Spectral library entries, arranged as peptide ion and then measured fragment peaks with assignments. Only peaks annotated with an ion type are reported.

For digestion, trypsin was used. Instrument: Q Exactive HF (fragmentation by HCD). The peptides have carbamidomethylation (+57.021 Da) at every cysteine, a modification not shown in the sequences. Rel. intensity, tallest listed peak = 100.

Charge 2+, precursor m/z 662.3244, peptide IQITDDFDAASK
m/z 120.081 (6) imm F
m/z 147.113 (8) y1+
m/z 214.155 (12) a2+
m/z 225.124 (25) b2-NH3+
m/z 234.145 (9) y2+
m/z 242.150 (100) b2+
m/z 305.182 (7) y3+
m/z 355.234 (8) b3+
m/z 376.219 (10) y4+
m/z 491.245 (7) y5+
m/z 596.778 (8) y11-H2O++
m/z 638.316 (10) y6+
m/z 753.340 (9) y7+
m/z 868.363 (17) y8+
m/z 969.415 (54) y9+
m/z 1082.500 (76) y10+
m/z 1193.530 (9) y11-NH3+
Certainty: 0.99

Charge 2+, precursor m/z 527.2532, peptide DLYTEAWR
m/z 136.076 (63) imm Y
m/z 159.092 (2) imm W
m/z 175.119 (14) y1+
m/z 201.123 (100) a2+
m/z 229.119 (22) b2+
m/z 237.123 (8) internal YT-CO
m/z 247.107 (3) internal YT-H2O
m/z 265.118 (6) internal YT
m/z 344.171 (2) y2-NH3+
m/z 361.197 (6) y2+
m/z 392.181 (2) b3+
m/z 404.195 (2) y6-H2O++
m/z 432.236 (20) y3+
m/z 475.220 (2) b4-H2O+
m/z 561.279 (23) y4+
m/z 662.325 (63) y5+
m/z 807.377 (9) y6-H2O+
m/z 808.365 (2) y6-NH3+
m/z 825.388 (58) y6+
Certainty: 0.99

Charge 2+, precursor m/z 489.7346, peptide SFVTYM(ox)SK
m/z 120.081 (31) imm F
m/z 129.102 (34) y1-H2O+
m/z 130.085 (10) y1-NH3+
m/z 136.076 (5) imm Y
m/z 147.113 (25) y1+
m/z 207.113 (100) a2+
m/z 235.108 (37) b2+
m/z 381.177 (5) y3+
m/z 480.245 (5) y4-CH4SO+
m/z 544.240 (10) y4+
m/z 581.292 (18) y5-CH4SO+
m/z 645.292 (34) y5+
m/z 680.363 (23) y6-CH4SO+
m/z 744.364 (29) y6+
Certainty: 0.99